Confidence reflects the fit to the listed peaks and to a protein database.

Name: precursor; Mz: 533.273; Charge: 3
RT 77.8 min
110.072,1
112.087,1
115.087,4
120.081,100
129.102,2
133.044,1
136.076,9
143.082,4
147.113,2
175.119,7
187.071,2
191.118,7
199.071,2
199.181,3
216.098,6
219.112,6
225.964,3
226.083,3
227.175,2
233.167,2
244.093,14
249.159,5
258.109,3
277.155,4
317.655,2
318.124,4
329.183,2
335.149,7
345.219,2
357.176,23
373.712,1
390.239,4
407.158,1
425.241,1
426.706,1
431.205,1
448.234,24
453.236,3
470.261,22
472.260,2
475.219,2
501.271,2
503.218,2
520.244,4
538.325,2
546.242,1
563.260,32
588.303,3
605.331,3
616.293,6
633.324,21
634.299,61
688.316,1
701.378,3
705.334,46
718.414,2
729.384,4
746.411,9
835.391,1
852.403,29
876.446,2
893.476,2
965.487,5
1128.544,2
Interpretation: NELLYIFAADLC(cam)R
ID confidence: firm
Formula: C72H112N18O21S | Theoretical neutral mass: 1596.7970 Da | Intensity explained: 93% | Backbone bonds with an ion: 11 of 12 | Observed mass: 1596.797 Da
Fragment ions: 112.087 -> imm. R-NH3, 115.087 -> int AA-CO, 120.081 -> imm. F, 133.044 -> imm. C(cam), 136.076 -> imm. Y, 143.082 -> int AA, 175.119 -> y1, 187.071 -> int AD, 191.118 -> int FA-CO, 199.181 -> int LL-CO, 216.098 -> a2, 219.112 -> int FA, 226.083 -> b2-H2O, 227.175 -> int LL, 244.093 -> b2, 249.159 -> int LY-CO, 258.109 -> int AAD, 277.155 -> int LY, 317.655 -> y5^2+, 318.124 -> y2-NH3, 329.183 -> a3, 335.149 -> y2, 357.176 -> b3, 390.239 -> int LLY, 426.706 -> y7^2+, 431.205 -> y3-NH3, 448.234 -> y3, 453.236 -> b4-NH3, 470.261 -> b4, 563.260 -> y4, 605.331 -> a5, 616.293 -> b5-NH3, 633.324 -> b5, 634.299 -> y5, 705.334 -> y6, 718.414 -> a6, 729.384 -> b6-NH3, 746.411 -> b6, 852.403 -> y7, 876.446 -> b7-NH3, 893.476 -> b7, 965.487 -> y8, 1128.544 -> y9

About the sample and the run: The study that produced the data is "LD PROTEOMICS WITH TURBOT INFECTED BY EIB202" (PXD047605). Species sampled: Scophthalmus maximus. The sample: material: liver lipid droplets; time: 48 hours post-injection; treatment: PBS injection (control). The digest was prepared with trypsin. Setup: Q Exactive HF, HCD.